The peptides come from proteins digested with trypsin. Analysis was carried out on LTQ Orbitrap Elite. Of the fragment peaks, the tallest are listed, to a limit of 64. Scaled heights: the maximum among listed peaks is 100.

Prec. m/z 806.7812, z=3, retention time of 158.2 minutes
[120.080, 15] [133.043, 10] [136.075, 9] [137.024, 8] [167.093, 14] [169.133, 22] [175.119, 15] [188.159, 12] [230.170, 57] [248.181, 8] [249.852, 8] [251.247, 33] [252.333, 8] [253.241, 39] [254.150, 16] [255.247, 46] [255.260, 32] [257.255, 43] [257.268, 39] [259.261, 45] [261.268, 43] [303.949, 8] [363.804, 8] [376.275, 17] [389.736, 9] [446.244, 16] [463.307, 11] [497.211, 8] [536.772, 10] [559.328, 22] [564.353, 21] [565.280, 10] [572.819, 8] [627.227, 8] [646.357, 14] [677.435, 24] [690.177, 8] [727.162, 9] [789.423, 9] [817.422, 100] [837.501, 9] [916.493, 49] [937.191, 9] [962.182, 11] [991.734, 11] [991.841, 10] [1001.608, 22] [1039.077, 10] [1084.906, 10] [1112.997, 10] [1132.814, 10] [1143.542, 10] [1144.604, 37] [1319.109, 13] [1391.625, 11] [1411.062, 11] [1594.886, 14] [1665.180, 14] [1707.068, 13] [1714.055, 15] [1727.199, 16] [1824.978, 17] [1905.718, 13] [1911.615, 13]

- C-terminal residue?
  Residue: lysine (K).

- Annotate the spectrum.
  y1 +K[+229.1629] = 376.275, y2 +S = 463.307, y3 +T = 564.353, y4 +L = 677.435, y8 = 1001.608, b2 +[+229.1629]-SE = 446.244, b3 +L = 559.328, b4 +S = 646.357, b6 +GN = 817.422, b7 +V = 916.493, b9 +ID = 1144.604, y9-NH3++ = 572.819, a6 = 789.423, int. PVG = 254.150, immonium C(cam) = 133.043, cleaved tag = 230.170

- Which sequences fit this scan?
  [+229.1629]-SELSGNVIDLC[+57.0215]PVGALTSK[+229.1629]
Assignment confidence: 99%

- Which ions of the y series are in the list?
  y1, y2, y3, y4 and y8.

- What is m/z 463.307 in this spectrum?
  The signal at m/z 463.307 is annotated y2: the last 2 residues (SK), charge 1+.